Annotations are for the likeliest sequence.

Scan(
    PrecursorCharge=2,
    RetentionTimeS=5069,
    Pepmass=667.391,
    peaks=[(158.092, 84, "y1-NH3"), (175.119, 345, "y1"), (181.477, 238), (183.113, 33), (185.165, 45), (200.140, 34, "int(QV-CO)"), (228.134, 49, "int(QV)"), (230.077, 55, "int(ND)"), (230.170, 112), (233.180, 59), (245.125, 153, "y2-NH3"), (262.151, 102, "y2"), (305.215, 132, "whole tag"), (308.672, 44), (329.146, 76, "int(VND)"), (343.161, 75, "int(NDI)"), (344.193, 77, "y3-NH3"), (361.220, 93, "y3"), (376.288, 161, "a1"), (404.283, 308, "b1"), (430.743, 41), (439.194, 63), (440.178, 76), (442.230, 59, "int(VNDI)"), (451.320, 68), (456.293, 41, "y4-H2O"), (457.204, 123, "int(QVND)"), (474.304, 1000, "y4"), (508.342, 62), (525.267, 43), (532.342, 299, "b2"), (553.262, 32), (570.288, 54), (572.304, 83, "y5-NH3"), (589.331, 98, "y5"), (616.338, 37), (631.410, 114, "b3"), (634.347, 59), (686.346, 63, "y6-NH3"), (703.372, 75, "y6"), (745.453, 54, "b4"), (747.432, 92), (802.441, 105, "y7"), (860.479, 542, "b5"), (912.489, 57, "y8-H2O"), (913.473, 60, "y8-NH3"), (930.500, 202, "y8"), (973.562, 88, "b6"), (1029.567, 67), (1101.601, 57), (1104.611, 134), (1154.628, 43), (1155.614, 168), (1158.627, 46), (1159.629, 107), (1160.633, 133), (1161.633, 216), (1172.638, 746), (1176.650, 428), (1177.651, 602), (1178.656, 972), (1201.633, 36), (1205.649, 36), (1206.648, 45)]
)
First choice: (+304.21)-VQVNDIVSR (0.99)
Modifications: a TMTpro tag on the N-terminus; Formula: C51[13C]7H101N15[15N]2O18; Cleavages seen: 8 of 8; Taxon: Mus musculus; Precursor neutral mass: 1332.767 Da

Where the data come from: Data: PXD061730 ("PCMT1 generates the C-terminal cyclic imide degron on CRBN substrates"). Species listed for the study: Homo sapiens and Mus musculus. The sample: run type: fraction series; material: hippocampus; tmt channels: wild type and Crbn knockout mice (4 each); fraction: 7. Digestion enzyme: trypsin. Instrument and fragmentation method: Orbitrap Eclipse, HCD.